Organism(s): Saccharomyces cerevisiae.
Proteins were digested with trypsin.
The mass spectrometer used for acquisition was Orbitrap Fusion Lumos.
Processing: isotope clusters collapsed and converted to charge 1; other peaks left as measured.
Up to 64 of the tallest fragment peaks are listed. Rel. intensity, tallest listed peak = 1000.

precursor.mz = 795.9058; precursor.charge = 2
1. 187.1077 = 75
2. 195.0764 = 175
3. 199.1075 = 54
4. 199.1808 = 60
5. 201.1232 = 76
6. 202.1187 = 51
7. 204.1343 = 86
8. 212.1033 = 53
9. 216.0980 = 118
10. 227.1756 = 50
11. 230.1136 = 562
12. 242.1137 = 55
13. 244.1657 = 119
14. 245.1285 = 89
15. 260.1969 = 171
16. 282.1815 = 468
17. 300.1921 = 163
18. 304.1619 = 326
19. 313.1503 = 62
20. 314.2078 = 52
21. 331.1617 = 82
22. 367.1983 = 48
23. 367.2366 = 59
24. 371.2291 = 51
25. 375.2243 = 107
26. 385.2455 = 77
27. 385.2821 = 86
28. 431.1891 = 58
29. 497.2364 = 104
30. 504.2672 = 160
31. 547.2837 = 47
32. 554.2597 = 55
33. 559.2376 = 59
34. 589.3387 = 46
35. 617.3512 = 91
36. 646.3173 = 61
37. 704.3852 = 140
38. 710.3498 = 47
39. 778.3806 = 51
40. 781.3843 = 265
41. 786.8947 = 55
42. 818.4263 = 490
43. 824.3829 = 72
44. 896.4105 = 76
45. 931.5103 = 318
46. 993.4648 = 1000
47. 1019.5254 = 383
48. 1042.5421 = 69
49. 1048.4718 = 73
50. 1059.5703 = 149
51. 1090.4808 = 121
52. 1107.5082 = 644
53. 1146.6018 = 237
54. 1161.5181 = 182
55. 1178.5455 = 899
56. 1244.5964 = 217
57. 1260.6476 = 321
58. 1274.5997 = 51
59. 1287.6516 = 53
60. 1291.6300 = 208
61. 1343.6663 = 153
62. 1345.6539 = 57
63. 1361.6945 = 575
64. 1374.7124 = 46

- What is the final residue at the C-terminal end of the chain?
  Lysine, written K.

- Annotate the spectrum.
  260.1969	y2
375.2243	y3
504.2672	y4
617.3512	y5
704.3852	y6
818.4263	y7
931.5103	y8
1059.5703	y9
1146.6018	y10
1260.6476	y11
1361.6945	y12
230.1136	b2
331.1617	b3
1042.5421	y9-NH3
212.1033	b2-H2O
313.1503	b3-H2O
202.1187	a2
786.8947	precursor-H2O²⁺
431.1891	int QTNS

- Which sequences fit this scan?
  TQTNSQINSIEDIK
Confidence: 99%
Next best: none
Further peaks fit a co-eluting peptide: VSLIANPDAYKDER (2+, m/z 795.91): b2 187.1077, b3 300.1921, y2 304.1619, y4 547.2837, y5 710.3498, y6 781.3843, y7 896.4105, y8 993.4648, y9 1107.5082, y10 1178.5455, b12 1287.6516, y11 1291.6300